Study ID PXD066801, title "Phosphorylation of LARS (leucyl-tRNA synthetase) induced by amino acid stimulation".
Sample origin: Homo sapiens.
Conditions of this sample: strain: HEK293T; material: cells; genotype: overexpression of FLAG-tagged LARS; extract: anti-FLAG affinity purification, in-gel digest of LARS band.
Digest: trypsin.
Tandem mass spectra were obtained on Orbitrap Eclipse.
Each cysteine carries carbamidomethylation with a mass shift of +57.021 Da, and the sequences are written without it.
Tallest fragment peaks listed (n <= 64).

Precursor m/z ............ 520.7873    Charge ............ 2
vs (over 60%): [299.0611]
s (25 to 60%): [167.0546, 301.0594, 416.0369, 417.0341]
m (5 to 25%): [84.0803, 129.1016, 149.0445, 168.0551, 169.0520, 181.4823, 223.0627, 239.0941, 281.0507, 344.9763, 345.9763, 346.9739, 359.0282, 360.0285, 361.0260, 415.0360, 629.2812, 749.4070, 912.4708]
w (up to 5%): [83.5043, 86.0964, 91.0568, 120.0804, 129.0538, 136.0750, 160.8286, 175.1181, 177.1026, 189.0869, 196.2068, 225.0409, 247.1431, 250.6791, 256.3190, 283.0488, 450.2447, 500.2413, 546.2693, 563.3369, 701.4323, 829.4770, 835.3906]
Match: KYWLQFR
How sure: 90%
Mods: none; Formula: C52H73N13O10; Monoisotopic mass: 1039.5603 Da; Mass error: -0.3 ppm; Explained intensity: 12%; Order taken from the database: W3-L4, Q5-F6
Marked peaks: 84.0803 (immonium K-NH3); 86.0964 (immonium L/I); 120.0804 (immonium F); 136.0750 (immonium Y); 175.1181 (y1); 450.2447 (y3); 749.4070 (y5); 912.4708 (y6)